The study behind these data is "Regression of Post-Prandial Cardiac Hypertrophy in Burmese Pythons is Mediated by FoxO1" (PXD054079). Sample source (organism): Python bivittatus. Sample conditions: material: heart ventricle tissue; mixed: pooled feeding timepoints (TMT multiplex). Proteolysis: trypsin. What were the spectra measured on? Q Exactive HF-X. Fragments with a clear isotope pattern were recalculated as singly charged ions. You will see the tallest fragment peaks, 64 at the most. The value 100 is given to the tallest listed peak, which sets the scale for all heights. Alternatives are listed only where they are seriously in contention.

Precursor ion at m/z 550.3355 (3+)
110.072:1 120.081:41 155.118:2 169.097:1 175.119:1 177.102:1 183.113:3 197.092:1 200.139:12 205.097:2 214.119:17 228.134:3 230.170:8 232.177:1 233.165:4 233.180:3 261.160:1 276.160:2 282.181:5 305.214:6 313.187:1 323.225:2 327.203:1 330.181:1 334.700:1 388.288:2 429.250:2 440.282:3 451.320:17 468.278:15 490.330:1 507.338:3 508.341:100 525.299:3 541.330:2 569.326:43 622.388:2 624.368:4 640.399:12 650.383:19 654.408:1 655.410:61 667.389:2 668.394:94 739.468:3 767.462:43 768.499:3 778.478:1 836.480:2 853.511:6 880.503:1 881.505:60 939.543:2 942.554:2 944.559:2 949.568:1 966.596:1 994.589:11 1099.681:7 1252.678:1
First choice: [TMTpro]-YTVVNLFGK[TMTpro] (almost certain)
Mods: a TMTpro tag on the N-terminus and a TMTpro tag on K9
Formula: C66[13C]14H127N13[15N]4O19
Calculated monoisotopic mass: 1647.9845 Da
Matched intensity: 89%
Cleavages seen: 8 of 8
Protein's organism: Python bivittatus
Precursor neutral mass: 1647.985 Da
Residues the ladder does not order: none
What each peak is:
120.08 imm(F)
177.10 FG-CO internal
200.14 NL-CO internal
205.10 FG internal
214.12 VN internal
228.13 NL internal
233.17 LF-CO internal
261.16 LF internal
305.21 tag ion
313.19 VVN internal
327.20 VNL internal
440.28 a1
451.32 y1
468.28 b1
490.33 y2-H2O
508.34 y2
541.33 a2
569.33 b2
640.40 a3
650.38 b3-H2O
655.41 y3
668.39 b3
739.47 a4
767.46 b4
768.50 y4
853.51 a5
881.51 b5
966.60 a6
994.59 b6